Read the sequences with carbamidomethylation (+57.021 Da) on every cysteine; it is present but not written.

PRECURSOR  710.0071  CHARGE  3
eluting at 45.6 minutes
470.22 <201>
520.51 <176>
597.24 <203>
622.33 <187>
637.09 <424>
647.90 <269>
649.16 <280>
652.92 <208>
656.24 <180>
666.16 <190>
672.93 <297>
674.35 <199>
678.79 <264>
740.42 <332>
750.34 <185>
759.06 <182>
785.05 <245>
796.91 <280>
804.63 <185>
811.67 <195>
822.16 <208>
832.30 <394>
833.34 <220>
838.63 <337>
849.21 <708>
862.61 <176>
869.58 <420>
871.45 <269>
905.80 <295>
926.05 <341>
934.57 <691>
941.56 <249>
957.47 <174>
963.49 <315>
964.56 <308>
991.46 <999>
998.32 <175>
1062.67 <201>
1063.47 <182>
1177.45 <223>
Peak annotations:
- y5, 649.16
- y14(2+), 811.67
- y15(2+), 869.58
- b5, 637.09
- b6, 750.34
- b7, 849.21
- b13(2+), 740.42
- b14(2+), 804.63
- b16(2+), 934.57
- b17(2+), 991.46
- b7-NH3, 832.30
- b16-H2O(2+), 926.05
- b7-NH3 M+1, 833.34
Best match: QM[Dioxidation]VDMLVESSNNVEM[Oxidation]ILK
Reliability: moderate, 70%
Next best: QMVDM[Dioxidation]LVESSNNVEM[Oxidation]ILK (very low, 15%)
From protein: Ryanodine receptor 2 (Ryr2, E9Q401)
Residues: 3997-4014
Precursor neutral mass: 2126.999 Da

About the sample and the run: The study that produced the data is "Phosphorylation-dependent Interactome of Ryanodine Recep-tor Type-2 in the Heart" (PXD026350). Derived from Mus musculus. The study maps proteins that bind the cardiac ryanodine receptor RyR2 in mouse ventricles and asks how phosphorylation at serine 2814 changes these interactions. Wild-type ventricular lysates were pulled down with anti-RyR2 antibody, IgG isotype control or beads only. Parallel anti-RyR2 pull-downs were done from wild-type, S2814A (non-phosphorylatable) and S2814D (phosphomimetic) knock-in mice. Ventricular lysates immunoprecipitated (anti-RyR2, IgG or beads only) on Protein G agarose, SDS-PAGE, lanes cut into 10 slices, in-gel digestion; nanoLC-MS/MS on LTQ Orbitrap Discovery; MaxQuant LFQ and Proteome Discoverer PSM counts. Recorded for this sample: material: heart ventricle lysate. Digested with trypsin. Recorded with CID fragmentation (instrument: LTQ Orbitrap Discovery). Low-resolution MS/MS; allow 0.5 m/z on fragment masses.